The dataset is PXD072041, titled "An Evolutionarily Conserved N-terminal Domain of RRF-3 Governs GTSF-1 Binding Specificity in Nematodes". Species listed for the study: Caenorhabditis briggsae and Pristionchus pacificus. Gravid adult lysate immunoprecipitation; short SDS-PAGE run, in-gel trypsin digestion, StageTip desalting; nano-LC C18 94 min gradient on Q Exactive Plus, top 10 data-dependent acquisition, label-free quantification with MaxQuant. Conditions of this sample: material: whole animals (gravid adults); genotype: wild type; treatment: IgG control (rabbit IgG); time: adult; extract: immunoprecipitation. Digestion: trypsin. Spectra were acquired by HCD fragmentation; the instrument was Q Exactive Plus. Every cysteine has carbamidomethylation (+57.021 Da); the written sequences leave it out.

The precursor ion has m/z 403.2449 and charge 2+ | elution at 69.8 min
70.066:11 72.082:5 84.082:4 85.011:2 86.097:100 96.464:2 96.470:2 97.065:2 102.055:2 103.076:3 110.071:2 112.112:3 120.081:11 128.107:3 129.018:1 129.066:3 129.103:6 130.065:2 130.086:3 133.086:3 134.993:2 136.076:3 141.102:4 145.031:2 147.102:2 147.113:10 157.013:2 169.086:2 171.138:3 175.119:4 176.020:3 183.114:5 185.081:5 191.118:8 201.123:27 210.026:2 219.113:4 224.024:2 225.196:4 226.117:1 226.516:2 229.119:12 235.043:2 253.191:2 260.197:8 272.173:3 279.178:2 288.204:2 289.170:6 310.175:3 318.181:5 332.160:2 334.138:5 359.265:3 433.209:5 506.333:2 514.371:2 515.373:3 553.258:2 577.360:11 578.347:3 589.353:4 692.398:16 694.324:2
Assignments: imm(V) (72.082), imm(K-NH3) (84.082), imm(L/I) (86.097), imm(F) (120.081), y1-H2O (129.103), y1-NH3 (130.086), y1 (147.113), int AF-CO (191.118), a2 (201.123), int AF (219.113), b2 (229.119), y2 (260.197), int AFV (318.181), int DAF (334.138), y3 (359.265), int DAFV (433.209), y4 (506.333), y6 (692.398)
Best candidate: LDAFVIK (confidence 99%)
Mods: none
Monoisotopic mass: 804.4745 Da
Mass error: +0.9 ppm
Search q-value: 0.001
Protein: Adenylate kinase (WBGene00106954, A0A2A6D033)
Protein positions: 899-905
Precursor neutral mass: 804.475 Da
Order not shown by the fragments: none